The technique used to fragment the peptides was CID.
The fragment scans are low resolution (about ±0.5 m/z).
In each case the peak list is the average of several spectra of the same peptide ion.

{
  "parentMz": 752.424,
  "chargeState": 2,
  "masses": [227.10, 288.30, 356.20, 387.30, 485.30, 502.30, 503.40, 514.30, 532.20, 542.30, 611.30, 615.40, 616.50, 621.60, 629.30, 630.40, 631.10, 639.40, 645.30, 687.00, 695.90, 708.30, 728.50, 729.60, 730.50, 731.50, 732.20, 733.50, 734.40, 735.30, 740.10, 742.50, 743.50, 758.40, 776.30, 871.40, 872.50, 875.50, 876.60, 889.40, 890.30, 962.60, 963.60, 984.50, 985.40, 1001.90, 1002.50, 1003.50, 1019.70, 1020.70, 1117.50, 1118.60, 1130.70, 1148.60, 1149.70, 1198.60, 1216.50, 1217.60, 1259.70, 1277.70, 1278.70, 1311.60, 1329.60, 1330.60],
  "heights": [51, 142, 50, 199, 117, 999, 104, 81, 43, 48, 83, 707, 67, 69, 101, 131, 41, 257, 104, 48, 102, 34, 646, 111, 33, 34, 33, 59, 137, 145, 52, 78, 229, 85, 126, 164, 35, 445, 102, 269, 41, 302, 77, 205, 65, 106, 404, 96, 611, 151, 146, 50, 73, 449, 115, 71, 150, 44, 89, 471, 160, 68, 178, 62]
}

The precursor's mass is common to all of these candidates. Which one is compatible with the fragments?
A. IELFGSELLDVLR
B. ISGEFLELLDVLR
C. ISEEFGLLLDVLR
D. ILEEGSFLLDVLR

D, which is ILEEGSFLLDVLR. b and y ions matched: 17 for A, 12 for B, 12 for C and 23 for D.

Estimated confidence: 99%
What each peak is: 288.30 is y2 +LR; 387.30 is y3 +V; 502.30 is y4 +D; 615.40 is y5 +L; 728.50 is y6 +L; 875.50 is y7 +F; 962.60 is y8 +S; 1019.70 is y9 +G; 1148.60 is y10 +E; 1277.70 is y11 +E; 639.40 is y11 2+; 695.90 is y12 2+ +L; 227.10 is b2 +IL; 356.20 is b3 +E; 542.30 is b5 +EG; 629.30 is b6 +S; 776.30 is b7 +F; 889.40 is b8 +L; 1002.50 is b9 +L; 1117.50 is b10 +D; 1216.50 is b11 +V; 1329.60 is b12 +L; 1130.70 is y10-H2O; 1259.70 is y11-H2O; 630.40 is y11-H2O 2+; 687.00 is y12-H2O 2+; 611.30 is b6-H2O; 758.40 is b7-H2O; 871.40 is b8-H2O; 984.50 is b9-H2O; 1198.60 is b11-H2O; 1311.60 is b12-H2O; 514.30 is a5; 485.30 is b4 or y4-NH3; 743.50 is parent-H2O 2+; 503.40 is y4 iso1; 616.50 is y5 iso1; 729.60 is y6 iso1; 872.50 is b8-H2O iso1; 876.60 is y7 iso1; 890.30 is b8 iso1; 963.60 is y8 iso1; 985.40 is b9-H2O iso1; 1003.50 is b9 iso1; 1020.70 is y9 iso1; 1118.60 is b10 iso1; 1149.70 is y10 iso1; 1217.60 is b11 iso1; 1278.70 is y11 iso1; 1330.60 is b12 iso1